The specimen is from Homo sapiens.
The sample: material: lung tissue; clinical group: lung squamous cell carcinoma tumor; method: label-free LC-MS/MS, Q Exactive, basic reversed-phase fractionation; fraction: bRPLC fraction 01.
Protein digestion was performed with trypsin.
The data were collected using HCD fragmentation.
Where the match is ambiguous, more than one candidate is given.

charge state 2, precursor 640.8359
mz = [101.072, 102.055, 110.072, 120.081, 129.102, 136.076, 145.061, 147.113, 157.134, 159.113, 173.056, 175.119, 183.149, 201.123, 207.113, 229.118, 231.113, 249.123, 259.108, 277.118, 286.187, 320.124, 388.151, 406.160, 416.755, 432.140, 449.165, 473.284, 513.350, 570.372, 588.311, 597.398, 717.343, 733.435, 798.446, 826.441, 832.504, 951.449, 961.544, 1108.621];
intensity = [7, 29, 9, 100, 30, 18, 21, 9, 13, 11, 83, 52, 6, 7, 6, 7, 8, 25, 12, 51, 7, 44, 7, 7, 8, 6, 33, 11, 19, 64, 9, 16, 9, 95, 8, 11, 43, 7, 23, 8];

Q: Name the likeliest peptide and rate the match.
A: (carb)-EFEVYGPIKR
Estimated probability: 99%

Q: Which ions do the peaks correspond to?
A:
102.055 → immonium E
120.081 → immonium F
136.076 → immonium Y
145.061 → a1+
173.056 → b1+
175.119 → y1+
201.123 → int. EV-CO
229.118 → int. EV
249.123 → int. FE-CO
259.108 → int. FE-H2O
277.118 → int. FE
286.187 → y2-NH3+
320.124 → b2+
416.755 → y7++
449.165 → b3+
513.350 → y4+
570.372 → y5+
733.435 → y6+
832.504 → y7+
961.544 → y8+
1108.621 → y9+